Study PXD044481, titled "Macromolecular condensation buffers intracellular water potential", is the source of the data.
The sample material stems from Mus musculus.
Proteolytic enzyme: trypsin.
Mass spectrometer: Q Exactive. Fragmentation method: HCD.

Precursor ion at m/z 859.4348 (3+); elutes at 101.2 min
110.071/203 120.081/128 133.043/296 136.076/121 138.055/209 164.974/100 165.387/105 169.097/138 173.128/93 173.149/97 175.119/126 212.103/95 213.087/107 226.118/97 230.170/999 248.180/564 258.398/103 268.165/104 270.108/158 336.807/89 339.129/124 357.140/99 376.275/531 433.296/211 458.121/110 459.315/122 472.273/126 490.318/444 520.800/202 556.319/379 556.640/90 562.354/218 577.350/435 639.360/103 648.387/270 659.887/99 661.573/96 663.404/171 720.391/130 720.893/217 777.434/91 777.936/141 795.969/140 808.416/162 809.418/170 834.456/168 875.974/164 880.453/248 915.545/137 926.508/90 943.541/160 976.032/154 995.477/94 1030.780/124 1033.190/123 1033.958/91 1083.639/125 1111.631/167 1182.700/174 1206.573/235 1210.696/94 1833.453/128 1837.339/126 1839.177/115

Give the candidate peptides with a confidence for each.
  (tmt)-REVESLPAVC(cam)PNDGC(cam)TWK(tmt) (confident, 99%)

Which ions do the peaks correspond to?
immonium C(cam) (133.043), whole tag (230.170), int. PAV (268.165), y(1) (376.275), b(6)(2+) (472.273), b(7)(2+) (520.800), b(8)(2+) (556.319), y(2) (562.354), y(3) (663.404), y(5) (880.453), a(6) (915.545), b(6)-NH3 (926.508), b(6) (943.541), y(6) (995.477), a(8) (1083.639), b(8) (1111.631), a(9) (1182.700), y(8) (1206.573), b(9) (1210.696)

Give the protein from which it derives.
TNF receptor-associated factor 2 (Traf2, P39429), residues 98 to 115.

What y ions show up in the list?
y1, y2, y3, y5, y6 and y8.